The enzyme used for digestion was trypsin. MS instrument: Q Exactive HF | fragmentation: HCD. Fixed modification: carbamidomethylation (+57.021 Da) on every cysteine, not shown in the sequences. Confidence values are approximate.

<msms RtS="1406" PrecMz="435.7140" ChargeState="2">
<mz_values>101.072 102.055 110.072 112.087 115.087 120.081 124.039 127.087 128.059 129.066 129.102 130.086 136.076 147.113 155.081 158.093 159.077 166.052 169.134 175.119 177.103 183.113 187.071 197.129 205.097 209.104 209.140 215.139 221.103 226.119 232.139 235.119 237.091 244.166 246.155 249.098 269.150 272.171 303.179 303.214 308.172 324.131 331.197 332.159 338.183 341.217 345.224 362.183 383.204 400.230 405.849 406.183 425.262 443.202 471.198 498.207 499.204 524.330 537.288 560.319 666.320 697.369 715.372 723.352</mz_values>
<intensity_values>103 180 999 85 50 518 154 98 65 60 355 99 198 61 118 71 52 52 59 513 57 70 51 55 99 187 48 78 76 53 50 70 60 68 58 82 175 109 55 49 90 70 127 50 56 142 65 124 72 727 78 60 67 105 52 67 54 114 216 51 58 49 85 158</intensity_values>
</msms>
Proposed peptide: FGEHPQR, probability 99%
Monoisotopic mass: 869.4144 Da; Matched intensity: 56%; Bond coverage: 6 of 6; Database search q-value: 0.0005; Measured neutral mass: 869.413 Da; Specificity: one end was not made by the enzyme
Fragment matches: y1 = 175.12, y2 = 303.18, y3 = 400.23, y4 = 537.29, y4^2 = 269.15, y6 = 723.35, y6^2 = 362.18, b2 = 205.10, b4 = 471.20, y1-NH3 = 158.09, y3-NH3 = 383.20, a2 = 177.10, a4 = 443.20, int GE-CO = 159.08, int GE = 187.07, int PQ = 226.12, int HP = 235.12, int GEH = 324.13, immonium Q = 101.07, immonium E = 102.06, immonium H = 110.07, immonium R-NH3 = 112.09, immonium F = 120.08